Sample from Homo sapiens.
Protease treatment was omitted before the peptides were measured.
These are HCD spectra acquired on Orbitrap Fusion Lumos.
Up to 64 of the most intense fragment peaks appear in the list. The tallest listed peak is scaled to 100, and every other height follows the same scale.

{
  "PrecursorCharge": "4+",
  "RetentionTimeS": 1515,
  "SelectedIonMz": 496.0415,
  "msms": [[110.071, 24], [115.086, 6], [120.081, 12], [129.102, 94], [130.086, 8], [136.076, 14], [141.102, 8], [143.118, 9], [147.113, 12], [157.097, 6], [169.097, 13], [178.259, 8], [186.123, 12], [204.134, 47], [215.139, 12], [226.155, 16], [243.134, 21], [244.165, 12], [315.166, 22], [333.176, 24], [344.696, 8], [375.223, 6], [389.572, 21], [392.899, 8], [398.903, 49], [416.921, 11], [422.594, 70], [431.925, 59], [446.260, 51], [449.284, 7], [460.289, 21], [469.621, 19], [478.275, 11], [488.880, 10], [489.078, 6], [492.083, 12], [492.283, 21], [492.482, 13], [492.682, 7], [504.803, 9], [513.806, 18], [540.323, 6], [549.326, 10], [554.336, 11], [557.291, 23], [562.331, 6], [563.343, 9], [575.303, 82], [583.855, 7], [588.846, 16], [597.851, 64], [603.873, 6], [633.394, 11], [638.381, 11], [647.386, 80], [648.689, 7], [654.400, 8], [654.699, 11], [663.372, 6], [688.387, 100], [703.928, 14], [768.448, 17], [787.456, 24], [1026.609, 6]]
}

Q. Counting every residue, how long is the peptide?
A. It has 18 residues.

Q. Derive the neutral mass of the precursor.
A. 1980.137 Da, calculated as (m/z − 1.00728) × 4.

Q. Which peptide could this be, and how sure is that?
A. SPKRATKKEPAVLELEGK, 99%

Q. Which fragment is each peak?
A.
147.11 y1
204.13 y2
333.18 y3
446.26 y4
575.30 y5
688.39 y6
344.70 y6^2
787.46 y7
478.28 y9^2
157.10 b3^2
540.32 b5
449.28 b8^2
1026.61 b9
513.81 b9^2
562.33 b10^2
375.22 b10^3
597.85 b11^2
398.90 b11^3
647.39 b12^2
431.93 b12^3
703.93 b13^2
469.62 b13^3
768.45 b14^2
129.10 y1-H2O
130.09 y1-NH3
186.12 y2-H2O
315.17 y3-H2O
557.29 y5-H2O
504.80 b9-H2O^2
588.85 b11-H2O^2
638.38 b12-H2O^2
141.10 int. PA-CO
169.10 int. PA
215.14 int. LE-CO
226.16 int. PK
243.13 int. LE
554.34 int. PKRAT

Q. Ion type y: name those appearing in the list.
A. y1, y2, y3, y4, y5, y6, y7 and y9.

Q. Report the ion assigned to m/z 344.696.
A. The peak at m/z 344.696 comes from y6^2, that is, the last 6 residues (LELEGK), charge 2+.

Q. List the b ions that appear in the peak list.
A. b3, b5, b8, b9, b10, b11, b12, b13 and b14.

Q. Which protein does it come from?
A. Adenylyl cyclase-associated protein 1 (CAP1, Q01518), residues 310 to 327.